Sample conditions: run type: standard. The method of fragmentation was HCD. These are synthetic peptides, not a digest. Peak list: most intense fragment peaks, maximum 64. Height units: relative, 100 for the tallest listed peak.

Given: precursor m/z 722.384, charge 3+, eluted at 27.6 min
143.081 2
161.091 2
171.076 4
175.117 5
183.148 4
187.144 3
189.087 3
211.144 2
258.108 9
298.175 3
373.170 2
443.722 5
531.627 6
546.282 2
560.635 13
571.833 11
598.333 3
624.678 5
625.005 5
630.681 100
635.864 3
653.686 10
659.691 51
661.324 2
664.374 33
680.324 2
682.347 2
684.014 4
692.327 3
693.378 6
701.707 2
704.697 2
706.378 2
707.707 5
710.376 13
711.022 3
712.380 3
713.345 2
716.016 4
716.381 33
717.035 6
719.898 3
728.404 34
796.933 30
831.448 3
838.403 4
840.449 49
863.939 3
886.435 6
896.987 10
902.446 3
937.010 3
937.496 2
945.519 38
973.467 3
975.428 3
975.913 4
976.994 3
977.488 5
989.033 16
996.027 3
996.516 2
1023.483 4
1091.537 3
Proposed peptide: STSPISHQGQPQTTRALSLR, almost certain
Modifications: none
Molecular formula: C90H153N31O31
Monoisotopic mass: 2164.1349 Da
Bond coverage: 11 of 19
Neutral mass: 2164.130 Da
Stretches of unproven order: P11-L19
Annotation: 161.091: a2, 171.076: b2-H2O, 175.117: y1, 183.148: internal PI-CO, 189.087: b2, 211.144: internal PI, 258.108: b3-H2O, 298.175: internal SPI, 373.170: b4, 571.833: y10^2, 630.681: y17^3, 635.864: y11^2, 659.691: y18^3, 664.374: y12^2, 693.378: y19^3, 716.381: precursor-H2O^3, 728.404: y13^2, 796.933: y14^2, 831.448: y15-H2O^2, 838.403: b8, 840.449: y15^2, 896.987: y16^2, 937.010: y17-NH3^2, 945.519: y17^2, 989.033: y18^2, 1023.483: b10